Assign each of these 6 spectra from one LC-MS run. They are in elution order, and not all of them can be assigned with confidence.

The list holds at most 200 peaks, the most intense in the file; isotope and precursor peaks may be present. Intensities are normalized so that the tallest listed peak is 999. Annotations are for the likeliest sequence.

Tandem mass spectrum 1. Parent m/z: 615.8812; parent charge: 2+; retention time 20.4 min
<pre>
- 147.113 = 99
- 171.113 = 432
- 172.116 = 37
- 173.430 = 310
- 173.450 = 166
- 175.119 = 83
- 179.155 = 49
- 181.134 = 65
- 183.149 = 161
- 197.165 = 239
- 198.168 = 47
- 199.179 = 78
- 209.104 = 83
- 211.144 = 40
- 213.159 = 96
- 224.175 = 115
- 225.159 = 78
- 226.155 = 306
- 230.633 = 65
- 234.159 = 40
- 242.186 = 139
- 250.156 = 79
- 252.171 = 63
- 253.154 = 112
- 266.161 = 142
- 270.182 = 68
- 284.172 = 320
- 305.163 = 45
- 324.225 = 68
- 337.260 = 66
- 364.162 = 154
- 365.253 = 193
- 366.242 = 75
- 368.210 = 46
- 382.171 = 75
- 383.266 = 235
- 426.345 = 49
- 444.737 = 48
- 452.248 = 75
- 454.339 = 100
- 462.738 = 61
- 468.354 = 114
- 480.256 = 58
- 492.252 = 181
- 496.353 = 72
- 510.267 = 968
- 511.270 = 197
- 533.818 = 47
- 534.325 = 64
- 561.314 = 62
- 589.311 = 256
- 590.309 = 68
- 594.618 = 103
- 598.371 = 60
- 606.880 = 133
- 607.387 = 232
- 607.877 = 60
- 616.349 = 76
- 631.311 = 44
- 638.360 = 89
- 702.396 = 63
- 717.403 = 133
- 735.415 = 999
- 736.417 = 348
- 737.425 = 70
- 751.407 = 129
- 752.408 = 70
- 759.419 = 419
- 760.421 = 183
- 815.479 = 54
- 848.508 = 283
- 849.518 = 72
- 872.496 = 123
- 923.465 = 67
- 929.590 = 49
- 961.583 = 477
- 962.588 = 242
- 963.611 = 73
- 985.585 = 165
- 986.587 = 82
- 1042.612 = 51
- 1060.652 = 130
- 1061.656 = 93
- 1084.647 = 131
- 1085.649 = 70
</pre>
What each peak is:
y1 147.11
b1 171.11
b1 M+1 172.12
internal LP-CO 183.15
internal LP 211.14
internal VL 213.16
internal PK 226.16
a2 242.19
b2-H2O 252.17
b2-NH3 253.15
y2-H2O 266.16
b2 270.18
y2 284.17
internal PEH 364.16
b3-H2O 365.25
b3-NH3 366.24
y6 2+ 368.21
b3 383.27
internal PKPE 452.25
a4 468.35
y4-H2O 492.25
b4 496.35
y4 510.27
y4 M+1 511.27
internal PKPEH 589.31
internal PKPEH M+1 590.31
p-H2O 2+ 606.88
y5 638.36
y6-H2O 717.40
y6 735.42
y6 M+1 736.42
y6 M+2 737.43
b8-H2O 929.59
y8 961.58
y8 M+1 962.59
y9 1060.65
y9 M+1 1061.66
b9 1084.65
b9 M+1 1085.65
Proposed peptide: [Acetyl]-KVLLPKPEHK
Chance of being right: 0.90
Precursor mass error: -1.4 ppm
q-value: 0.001
Species: Clostridioides difficile

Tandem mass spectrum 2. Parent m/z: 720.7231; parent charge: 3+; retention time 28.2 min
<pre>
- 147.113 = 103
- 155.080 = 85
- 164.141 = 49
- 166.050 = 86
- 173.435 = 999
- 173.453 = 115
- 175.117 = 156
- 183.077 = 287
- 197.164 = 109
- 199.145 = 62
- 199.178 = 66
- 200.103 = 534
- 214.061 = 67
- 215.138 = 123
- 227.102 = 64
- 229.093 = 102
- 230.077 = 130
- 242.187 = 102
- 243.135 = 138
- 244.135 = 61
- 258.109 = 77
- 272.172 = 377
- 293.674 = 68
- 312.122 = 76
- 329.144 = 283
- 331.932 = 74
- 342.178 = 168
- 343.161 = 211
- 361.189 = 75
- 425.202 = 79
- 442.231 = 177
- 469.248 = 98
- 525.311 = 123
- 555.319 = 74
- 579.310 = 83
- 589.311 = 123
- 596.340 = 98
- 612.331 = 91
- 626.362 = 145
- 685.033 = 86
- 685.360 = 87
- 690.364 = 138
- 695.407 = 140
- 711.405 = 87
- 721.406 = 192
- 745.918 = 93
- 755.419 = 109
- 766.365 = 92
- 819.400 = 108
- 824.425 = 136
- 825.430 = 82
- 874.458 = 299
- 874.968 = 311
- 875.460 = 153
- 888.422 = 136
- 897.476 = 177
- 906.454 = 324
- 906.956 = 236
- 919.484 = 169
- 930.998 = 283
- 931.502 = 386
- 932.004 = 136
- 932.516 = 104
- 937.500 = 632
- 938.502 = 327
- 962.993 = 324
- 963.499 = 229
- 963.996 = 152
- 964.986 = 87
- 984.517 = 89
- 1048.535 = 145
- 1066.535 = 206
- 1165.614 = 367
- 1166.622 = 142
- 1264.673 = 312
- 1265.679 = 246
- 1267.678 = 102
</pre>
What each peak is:
y1 147.11
b2-NH3 183.08
b2 200.10
b3-NH3 312.12
b3 329.14
internal INN 342.18
b4-NH3 425.20
b4 442.23
y8 2+ 469.25
b5 555.32
y5-NH3 579.31
y5 596.34
y6 695.41
b7-NH3 766.37
y8-H2O 919.48
y8 937.50
y8 M+1 938.50
y9-H2O 1048.54
y9 1066.54
y10 1165.61
y10 M+1 1166.62
y11 1264.67
y11 M+1 1265.68
Proposed peptide: AQELINNIVVEP[Oxidation]EVGKTYK
Chance of being right: 0.70
Lower-ranked matches: another sequence or form (confidence 0.30)

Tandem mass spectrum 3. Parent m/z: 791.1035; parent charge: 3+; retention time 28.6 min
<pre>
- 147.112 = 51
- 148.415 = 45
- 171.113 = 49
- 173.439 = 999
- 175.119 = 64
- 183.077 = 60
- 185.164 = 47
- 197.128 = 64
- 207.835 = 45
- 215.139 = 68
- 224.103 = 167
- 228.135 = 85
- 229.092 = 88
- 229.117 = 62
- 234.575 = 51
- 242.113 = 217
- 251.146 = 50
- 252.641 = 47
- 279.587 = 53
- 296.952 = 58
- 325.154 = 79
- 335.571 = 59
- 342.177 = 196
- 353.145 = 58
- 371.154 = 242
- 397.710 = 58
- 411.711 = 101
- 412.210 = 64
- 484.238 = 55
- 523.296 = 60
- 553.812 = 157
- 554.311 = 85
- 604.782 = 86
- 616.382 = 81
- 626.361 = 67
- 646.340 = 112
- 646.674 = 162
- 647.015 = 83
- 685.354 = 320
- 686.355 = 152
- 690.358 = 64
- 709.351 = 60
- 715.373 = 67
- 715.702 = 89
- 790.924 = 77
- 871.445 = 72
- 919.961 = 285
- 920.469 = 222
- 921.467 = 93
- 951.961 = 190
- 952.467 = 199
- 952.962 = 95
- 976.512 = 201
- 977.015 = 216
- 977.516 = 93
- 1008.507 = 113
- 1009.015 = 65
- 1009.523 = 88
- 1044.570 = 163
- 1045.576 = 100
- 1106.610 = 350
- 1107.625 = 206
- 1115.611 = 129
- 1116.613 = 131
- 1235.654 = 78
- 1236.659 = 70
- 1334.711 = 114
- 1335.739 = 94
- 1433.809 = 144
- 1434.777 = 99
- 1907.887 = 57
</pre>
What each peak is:
y1 147.11
b2-H2O 224.10
b2 242.11
internal INN 342.18
b3-H2O 353.15
b3 371.15
b4 484.24
y10 2+ 553.81
y10 2+ M+1 554.31
y10 1106.61
y11 1235.65
y11 M+1 1236.66
y12 1334.71
y13 1433.81
Proposed peptide: [Acetyl]-AQELINNIVVEPEVGKTYKGK
Chance of being right: 0.35
Lower-ranked matches: another sequence or form (confidence 0.65)

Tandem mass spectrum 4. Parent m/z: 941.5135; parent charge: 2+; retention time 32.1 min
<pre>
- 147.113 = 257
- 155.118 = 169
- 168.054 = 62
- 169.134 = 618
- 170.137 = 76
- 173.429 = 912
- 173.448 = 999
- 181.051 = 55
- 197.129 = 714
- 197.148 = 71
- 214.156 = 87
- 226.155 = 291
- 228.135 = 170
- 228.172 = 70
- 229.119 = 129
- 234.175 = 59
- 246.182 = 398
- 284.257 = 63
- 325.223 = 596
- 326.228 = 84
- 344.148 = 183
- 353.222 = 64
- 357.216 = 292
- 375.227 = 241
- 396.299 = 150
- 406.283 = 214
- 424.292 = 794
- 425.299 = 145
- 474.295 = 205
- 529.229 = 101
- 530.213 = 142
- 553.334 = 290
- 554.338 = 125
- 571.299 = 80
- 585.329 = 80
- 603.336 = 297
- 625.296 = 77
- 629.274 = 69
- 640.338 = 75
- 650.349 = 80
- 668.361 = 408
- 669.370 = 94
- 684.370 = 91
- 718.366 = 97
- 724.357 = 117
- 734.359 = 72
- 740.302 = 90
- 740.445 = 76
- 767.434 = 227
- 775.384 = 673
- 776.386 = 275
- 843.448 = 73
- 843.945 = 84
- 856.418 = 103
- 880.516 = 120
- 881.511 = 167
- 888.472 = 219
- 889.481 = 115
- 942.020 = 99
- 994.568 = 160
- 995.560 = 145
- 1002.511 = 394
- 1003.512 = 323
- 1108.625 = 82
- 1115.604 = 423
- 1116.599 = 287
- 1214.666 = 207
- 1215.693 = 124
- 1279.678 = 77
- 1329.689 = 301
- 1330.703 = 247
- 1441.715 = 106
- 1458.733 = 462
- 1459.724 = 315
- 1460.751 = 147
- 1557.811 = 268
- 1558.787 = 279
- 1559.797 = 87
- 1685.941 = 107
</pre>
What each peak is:
y1 147.11
a2 169.13
a2 M+1 170.14
b2 197.13
internal LN 228.14
y2-H2O 228.17
internal VE 229.12
y2 246.18
b3 325.22
b3 M+1 326.23
internal VED 344.15
y3-H2O 357.22
y3 375.23
a4 396.30
b4-H2O 406.28
b4 424.29
b4 M+1 425.30
y4 474.30
b5 553.33
b5 M+1 554.34
y5-H2O 585.33
y5 603.34
b6-H2O 650.35
b6 668.36
b6 M+1 669.37
y6 718.37
b7 767.43
y7 775.38
y7 M+1 776.39
y15 2+ 843.45
y15 2+ M+1 843.95
b8 880.52
y8 888.47
y8 M+1 889.48
b9 994.57
y9 1002.51
y9 M+1 1003.51
y10 1115.60
y10 M+1 1116.60
y11 1214.67
b12 1279.68
y12 1329.69
y12 M+1 1330.70
y13-NH3 1441.72
y13 1458.73
y14 1557.81
Proposed peptide: [Delta:H(2)C(2)]-VAKVEDVLNIGDEVEVK
Chance of being right: 0.90
Precursor mass error: +1.6 ppm
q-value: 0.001
Species: Clostridioides difficile

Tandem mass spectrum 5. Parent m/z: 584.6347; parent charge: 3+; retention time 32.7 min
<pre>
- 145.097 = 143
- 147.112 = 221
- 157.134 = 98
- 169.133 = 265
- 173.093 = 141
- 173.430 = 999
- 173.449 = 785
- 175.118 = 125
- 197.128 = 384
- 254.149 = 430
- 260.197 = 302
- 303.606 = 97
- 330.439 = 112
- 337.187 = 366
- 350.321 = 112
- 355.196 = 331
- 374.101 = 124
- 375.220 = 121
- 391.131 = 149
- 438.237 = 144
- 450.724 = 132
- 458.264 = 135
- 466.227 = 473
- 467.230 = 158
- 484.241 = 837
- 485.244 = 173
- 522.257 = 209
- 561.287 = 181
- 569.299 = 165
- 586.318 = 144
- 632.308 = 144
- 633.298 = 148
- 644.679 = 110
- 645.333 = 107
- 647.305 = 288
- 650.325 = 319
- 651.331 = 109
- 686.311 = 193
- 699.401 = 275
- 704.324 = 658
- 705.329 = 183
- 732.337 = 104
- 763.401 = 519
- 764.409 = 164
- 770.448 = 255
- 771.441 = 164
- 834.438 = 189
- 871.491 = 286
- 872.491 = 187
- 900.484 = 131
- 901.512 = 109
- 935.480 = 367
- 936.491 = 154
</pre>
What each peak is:
internal TA-CO 145.10
y1 147.11
a2 169.13
internal TA 173.09
b2 197.13
b3 254.15
y2 260.20
b4-H2O 337.19
b4 355.20
y3 375.22
y4-CH4SO 458.26
b5-H2O 466.23
b5-H2O M+1 467.23
b5 484.24
b5 M+1 485.24
y4 522.26
y5-CH4SO 586.32
y5-H2O 632.31
b6 647.31
b7-H2O 686.31
y6-CH4SO 699.40
b7 704.32
b7 M+1 705.33
y6 763.40
y6 M+1 764.41
y7 834.44
y8-CH4SO 871.49
y8-CH4SO M+1 872.49
y8 935.48
y8 M+1 936.49
Proposed peptide: [Delta:H(2)C(2)]-VAGTEYGITAIQM[Oxidation]DIK
Chance of being right: 0.90
Precursor mass error: +0.6 ppm
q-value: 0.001
Species: Clostridioides difficile

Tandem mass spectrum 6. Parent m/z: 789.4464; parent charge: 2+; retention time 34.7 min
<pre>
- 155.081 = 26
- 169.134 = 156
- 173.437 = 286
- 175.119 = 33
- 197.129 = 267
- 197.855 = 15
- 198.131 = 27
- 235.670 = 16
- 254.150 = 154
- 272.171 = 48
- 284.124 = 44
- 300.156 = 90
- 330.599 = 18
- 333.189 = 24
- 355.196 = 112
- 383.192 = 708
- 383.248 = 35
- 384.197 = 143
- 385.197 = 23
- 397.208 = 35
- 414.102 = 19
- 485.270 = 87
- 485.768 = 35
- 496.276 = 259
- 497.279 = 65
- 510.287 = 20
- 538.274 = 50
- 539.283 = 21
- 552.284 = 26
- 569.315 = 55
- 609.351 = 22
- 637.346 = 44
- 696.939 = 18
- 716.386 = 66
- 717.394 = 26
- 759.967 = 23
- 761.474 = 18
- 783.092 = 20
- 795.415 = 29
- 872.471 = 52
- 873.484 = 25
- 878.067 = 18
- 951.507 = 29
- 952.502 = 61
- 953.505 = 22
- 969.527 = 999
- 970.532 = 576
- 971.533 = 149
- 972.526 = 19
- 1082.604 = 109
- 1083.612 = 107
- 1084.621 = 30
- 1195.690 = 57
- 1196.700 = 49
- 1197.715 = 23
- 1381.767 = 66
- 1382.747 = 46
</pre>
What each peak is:
internal PG 155.08
a2 169.13
y1 175.12
b2 197.13
b2 M+1 198.13
b3 254.15
internal GEL 300.16
y3 333.19
a4 355.20
b4 383.19
b4 M+1 384.20
b4 M+2 385.20
y9 2+ 485.27
y9 2+ M+1 485.77
b5 496.28
b5 M+1 497.28
internal PGVFH 538.27
y5-NH3 552.28
y5 569.32
b6 609.35
internal PGVFHV 637.35
y6 716.39
y6 M+1 717.39
y8 872.47
y9-H2O 951.51
y9-NH3 952.50
y9-NH3 M+1 953.51
y9 969.53
y9 M+1 970.53
y9 M+2 971.53
y10 1082.60
y10 M+1 1083.61
y10 M+2 1084.62
y11 1195.69
y11 M+1 1196.70
y13 1381.77
Proposed peptide: [Delta:H(2)C(2)]-VAGELLPGVFHVSAR
Chance of being right: 0.90
Precursor mass error: +3.6 ppm
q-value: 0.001
Species: Clostridioides difficile

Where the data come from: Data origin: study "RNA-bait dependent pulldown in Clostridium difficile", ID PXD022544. Sample: Clostridioides difficile 630. Sample conditions: strain: 630; material: cell lysate; extract: RNA-bait pull-down eluate (streptavidin beads). Cleavage enzyme: trypsin. Tandem mass spectra were obtained on Orbitrap Fusion by means of HCD fragmentation.